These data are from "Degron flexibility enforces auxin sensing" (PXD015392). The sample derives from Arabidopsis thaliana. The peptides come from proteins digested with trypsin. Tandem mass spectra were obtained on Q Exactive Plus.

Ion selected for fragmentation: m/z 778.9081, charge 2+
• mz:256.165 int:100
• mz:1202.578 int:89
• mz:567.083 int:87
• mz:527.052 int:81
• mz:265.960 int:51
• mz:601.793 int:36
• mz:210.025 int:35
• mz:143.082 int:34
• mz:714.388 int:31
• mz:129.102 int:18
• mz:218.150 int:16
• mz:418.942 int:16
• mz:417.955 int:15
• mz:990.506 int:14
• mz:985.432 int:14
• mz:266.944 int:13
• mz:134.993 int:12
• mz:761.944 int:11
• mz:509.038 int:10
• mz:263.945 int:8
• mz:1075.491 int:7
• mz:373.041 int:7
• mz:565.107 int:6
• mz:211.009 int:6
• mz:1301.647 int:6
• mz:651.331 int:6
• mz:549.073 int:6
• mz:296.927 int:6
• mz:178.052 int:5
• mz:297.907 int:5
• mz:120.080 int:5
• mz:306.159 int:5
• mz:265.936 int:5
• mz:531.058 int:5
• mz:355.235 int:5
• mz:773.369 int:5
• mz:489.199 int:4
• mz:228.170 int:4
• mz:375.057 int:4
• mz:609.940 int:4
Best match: (+43.01)-VIVPDFEPRQDAK
Certainty: 0.85
Not ruled out: none of these - 0.15
Modified residues: carbamylation on the N-terminus; Monoisotopic mass: 1555.7995 Da; Matched intensity: 46%; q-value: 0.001; Order not fixed by the main ion series: P4-D5, E7-D11, A12-K13
Fragment assignments:
• mz:256.165 int:100 b2
• mz:1202.578 int:89 y10
• mz:567.083 int:87 none
• mz:527.052 int:81 none
• mz:265.960 int:51 none
• mz:601.793 int:36 y10(2+)
• mz:210.025 int:35 none
• mz:143.082 int:34 b1
• mz:714.388 int:31 b6
• mz:129.102 int:18 y1-H2O
• mz:218.150 int:16 y2
• mz:418.942 int:16 none
• mz:417.955 int:15 none
• mz:990.506 int:14 y8
• mz:985.432 int:14 none
• mz:266.944 int:13 none
• mz:134.993 int:12 none
• mz:761.944 int:11 none
• mz:509.038 int:10 none
• mz:263.945 int:8 none
• mz:1075.491 int:7 none
• mz:373.041 int:7 none
• mz:565.107 int:6 none
• mz:211.009 int:6 none
• mz:1301.647 int:6 y11
• mz:651.331 int:6 y11(2+)
• mz:549.073 int:6 none
• mz:296.927 int:6 none
• mz:178.052 int:5 none
• mz:297.907 int:5 none
• mz:120.080 int:5 Imm-F
• mz:306.159 int:5 none
• mz:265.936 int:5 none
• mz:531.058 int:5 none
• mz:355.235 int:5 b3
• mz:773.369 int:5 none
• mz:489.199 int:4 int(PDFE)
• mz:228.170 int:4 a2
• mz:375.057 int:4 none
• mz:609.940 int:4 none